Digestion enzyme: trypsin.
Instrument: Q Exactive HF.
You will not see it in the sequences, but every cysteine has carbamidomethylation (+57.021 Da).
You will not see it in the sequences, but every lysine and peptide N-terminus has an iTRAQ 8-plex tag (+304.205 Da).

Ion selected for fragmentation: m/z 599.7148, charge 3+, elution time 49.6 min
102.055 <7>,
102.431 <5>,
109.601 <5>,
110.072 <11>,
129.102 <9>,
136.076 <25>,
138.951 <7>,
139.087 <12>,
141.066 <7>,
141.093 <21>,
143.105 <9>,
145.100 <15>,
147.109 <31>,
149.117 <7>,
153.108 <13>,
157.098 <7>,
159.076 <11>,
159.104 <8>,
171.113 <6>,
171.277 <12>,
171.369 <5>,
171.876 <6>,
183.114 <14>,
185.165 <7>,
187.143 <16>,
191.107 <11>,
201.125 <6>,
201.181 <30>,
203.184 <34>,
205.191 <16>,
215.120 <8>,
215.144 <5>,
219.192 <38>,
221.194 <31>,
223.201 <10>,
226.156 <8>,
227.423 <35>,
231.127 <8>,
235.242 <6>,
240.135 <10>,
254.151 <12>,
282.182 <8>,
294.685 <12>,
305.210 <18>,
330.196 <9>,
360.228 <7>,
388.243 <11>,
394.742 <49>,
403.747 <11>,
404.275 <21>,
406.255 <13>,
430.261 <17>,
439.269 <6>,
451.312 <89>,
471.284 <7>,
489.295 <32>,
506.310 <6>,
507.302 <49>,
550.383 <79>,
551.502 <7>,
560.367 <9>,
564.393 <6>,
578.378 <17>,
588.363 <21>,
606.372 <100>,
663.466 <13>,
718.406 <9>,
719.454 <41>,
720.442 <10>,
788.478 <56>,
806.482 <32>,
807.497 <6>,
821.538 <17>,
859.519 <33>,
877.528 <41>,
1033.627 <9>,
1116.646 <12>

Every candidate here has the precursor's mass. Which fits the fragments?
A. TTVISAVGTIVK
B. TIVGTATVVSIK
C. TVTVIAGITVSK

A (TTVISAVGTIVK).

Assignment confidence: confident, 99%
Fragment assignments:
y1: 451.31
y2: 550.38
y3: 663.47
y5: 821.54
b1: 406.26
b2: 507.30
b3: 606.37
b4: 719.45
b5: 806.48
b6: 877.53
b8: 1033.63
b2-H2O: 489.30
b3-H2O: 588.36
b5-H2O: 788.48
b6-H2O: 859.52
b9-H2O: 1116.65
a3: 578.38
internal VG-CO: 129.10
internal SA-H2O: 141.07
internal VG: 157.10
internal SA: 159.08
internal AV: 171.11
whole tag: 305.21